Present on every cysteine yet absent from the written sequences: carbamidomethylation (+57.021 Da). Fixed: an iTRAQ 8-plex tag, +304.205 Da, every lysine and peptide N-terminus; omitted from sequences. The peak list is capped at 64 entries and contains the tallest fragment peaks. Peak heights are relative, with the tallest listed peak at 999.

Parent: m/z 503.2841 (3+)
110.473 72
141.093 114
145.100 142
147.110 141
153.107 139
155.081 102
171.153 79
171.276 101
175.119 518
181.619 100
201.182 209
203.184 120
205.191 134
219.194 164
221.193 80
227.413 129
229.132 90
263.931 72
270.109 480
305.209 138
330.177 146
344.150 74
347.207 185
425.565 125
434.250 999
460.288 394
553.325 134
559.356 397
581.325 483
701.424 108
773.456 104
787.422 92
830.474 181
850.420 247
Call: EFPGDVVLTAR
Chance of being right: 99%
Mods: only the fixed ones
Monoisotopic mass: 1506.8349 Da
Backbone bonds with an ion: 9 of 10
From protein: Carbonyl reductase (NADPH) (CBR3, A0A452FJ92)
Taxon: Capra hircus
Observed mass: 1506.830 Da
Order not shown by the fragments: T9-A10
Interpreted peaks:
| m/z | ion |
|---|---|
| 175.119 | y1 |
| 347.207 | y3 |
| 460.288 | y4 |
| 559.356 | y5 |
| 773.456 | y7 |
| 830.474 | y8 |
| 434.250 | b1 |
| 581.325 | b2 |
| 850.420 | b5 |
| 229.132 | y2-NH3 |
| 330.177 | y3-NH3 |
| 553.325 | a2 |
| 155.081 | int(PG) |
| 270.109 | int(PGD) |

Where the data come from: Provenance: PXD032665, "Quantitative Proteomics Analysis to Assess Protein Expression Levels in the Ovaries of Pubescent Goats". The sample was sourced from Capra hircus. The sample: strain: Anhui white goat; material: ovary; itraq mix: prepubertal and pubertal ovaries. The peptides result from digestion with trypsin. Mass spectrometer used: Q Exactive HF.